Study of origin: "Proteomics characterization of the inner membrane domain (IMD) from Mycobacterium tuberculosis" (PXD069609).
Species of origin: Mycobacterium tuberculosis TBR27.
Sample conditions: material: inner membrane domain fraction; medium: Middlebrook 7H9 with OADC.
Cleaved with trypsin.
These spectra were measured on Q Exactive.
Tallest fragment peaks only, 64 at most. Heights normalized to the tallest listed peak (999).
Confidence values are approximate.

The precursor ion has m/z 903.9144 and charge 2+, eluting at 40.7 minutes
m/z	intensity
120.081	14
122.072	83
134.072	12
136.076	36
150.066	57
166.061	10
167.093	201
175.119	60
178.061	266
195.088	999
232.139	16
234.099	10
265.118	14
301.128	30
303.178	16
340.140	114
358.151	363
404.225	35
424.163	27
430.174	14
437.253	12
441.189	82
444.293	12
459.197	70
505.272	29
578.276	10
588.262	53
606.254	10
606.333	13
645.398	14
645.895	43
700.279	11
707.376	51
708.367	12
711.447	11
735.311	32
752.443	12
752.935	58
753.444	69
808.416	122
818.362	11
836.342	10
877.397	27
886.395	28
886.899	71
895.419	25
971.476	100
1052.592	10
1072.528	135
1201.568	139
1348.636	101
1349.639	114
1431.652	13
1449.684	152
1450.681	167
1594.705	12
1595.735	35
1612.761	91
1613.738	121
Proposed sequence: GHYTFETYTTTTTGAR, almost certain
Molecular formula: C79H115N21O28
Theoretical neutral mass: 1805.8220 Da
Mass error: -4.3 ppm
Matched intensity: 75%
Species: Mycobacterium tuberculosis
Neutral mass: 1805.814 Da
Assigned peaks:
imm F 120.081
imm Y 136.076
a2 167.093
y1 175.119
b2 195.088
internal YT 265.118
internal HY 301.128
y3 303.178
b3-H2O 340.140
b3 358.151
y4 404.225
b4-H2O 441.189
b4 459.197
y5 505.272
b5-H2O 588.262
y7 707.376
y7 isotope 708.367
b6 735.311
y8 808.416
y9 971.476
y10 1072.528
y11 1201.568
y12 1348.636
y12 isotope 1349.639
y13 1449.684
y13 isotope 1450.681
y14-NH3 1595.735
y14 1612.761